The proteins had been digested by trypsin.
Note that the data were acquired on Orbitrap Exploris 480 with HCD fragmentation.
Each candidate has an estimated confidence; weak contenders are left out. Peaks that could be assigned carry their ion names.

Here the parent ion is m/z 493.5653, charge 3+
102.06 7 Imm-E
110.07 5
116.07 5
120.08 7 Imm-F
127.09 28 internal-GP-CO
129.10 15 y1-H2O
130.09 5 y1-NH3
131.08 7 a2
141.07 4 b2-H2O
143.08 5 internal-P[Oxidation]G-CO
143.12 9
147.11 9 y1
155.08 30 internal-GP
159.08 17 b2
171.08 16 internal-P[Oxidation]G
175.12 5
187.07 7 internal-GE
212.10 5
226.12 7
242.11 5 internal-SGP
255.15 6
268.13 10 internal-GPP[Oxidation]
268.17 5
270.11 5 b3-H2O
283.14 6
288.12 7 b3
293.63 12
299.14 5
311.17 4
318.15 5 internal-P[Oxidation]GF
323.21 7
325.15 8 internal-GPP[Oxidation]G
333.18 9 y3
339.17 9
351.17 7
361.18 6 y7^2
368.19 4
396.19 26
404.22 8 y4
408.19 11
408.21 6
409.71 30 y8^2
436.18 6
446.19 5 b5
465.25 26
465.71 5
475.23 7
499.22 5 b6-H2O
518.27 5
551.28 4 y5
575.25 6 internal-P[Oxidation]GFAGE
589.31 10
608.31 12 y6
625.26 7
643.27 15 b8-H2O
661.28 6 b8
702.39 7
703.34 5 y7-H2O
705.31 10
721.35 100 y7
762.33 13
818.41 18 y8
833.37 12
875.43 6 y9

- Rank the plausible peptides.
  TGETGASGPP[Oxidation]GFAGEK - 90%

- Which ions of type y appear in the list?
  y1, y3, y4, y5, y6, y7, y8 and y9.

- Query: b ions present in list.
  b2, b3, b5 and b8.